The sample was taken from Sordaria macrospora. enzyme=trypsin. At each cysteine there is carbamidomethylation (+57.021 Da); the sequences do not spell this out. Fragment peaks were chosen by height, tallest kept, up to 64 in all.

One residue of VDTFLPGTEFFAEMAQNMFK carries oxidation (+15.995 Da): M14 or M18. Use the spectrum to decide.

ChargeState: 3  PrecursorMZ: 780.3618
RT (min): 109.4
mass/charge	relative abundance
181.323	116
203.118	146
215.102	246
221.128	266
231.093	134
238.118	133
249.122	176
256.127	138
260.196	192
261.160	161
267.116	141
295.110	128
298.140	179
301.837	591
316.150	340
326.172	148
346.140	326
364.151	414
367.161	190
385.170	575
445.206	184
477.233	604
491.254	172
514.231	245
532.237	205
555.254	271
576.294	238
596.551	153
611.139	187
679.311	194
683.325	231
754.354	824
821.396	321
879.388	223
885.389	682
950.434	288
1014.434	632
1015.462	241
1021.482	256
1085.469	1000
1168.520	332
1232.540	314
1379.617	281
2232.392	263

The peptide is VDTFLPGTEFFAEMAQNM[Oxidation]FK; the site is M18. The site that agrees with y4 at 555.254, y5 at 683.325 and y6 at 754.354 is M18 and not M14.

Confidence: very strong
Peak annotations:
ion	m/z
b2	215.10
int TF-CO	221.13
int PGT-H2O	238.12
int TF	249.12
int PGT	256.13
int FL	261.16
int M[Oxidation]F-CO	267.12
int M[Oxidation]F	295.11
b3-H2O	298.14
b3	316.15
int DTF-H2O	346.14
int DTF	364.15
int PGTE	385.17
b4-H2O	445.21
int DTFL	477.23
int PGTEF	532.24
y4	555.25
b5	576.29
int PGTEFF	679.31
y5	683.33
y6	754.35
y7-CH4SO	821.40
y7	885.39
y8-CH4SO	950.43
y8	1014.43
y9	1085.47
y10	1232.54
y11	1379.62